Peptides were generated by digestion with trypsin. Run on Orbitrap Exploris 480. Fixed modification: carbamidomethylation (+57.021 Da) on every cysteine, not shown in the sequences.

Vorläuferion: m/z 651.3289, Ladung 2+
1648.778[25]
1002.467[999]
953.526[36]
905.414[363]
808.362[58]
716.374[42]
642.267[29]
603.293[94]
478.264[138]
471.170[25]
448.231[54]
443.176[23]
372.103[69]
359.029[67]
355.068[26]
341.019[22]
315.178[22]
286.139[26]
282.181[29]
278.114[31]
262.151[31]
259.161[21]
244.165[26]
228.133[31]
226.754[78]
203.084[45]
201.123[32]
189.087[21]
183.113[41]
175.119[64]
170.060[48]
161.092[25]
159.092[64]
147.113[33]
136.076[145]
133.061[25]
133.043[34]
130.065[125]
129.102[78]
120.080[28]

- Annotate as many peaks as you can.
  y1 (175.119), y3 (448.231), y7 (808.362), y8 (905.414), y9 (1002.467), b2 (201.123), b2-H2O (183.113), b3-H2O (282.181), imm(C(cam)) (133.043)

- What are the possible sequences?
  ISVPPSASDCLR 99%

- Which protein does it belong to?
  BATXPDE1 (A0A1L8D6B7, Bothrops atrox), residues 589 to 600.

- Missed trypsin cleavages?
  No site was missed.

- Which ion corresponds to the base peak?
  m/z: 1002.467 | Ion: y9 | Description: the last 9 residues (PPSASDCLR), charge 1+

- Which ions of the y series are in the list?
  y1, y3, y7, y8 and y9.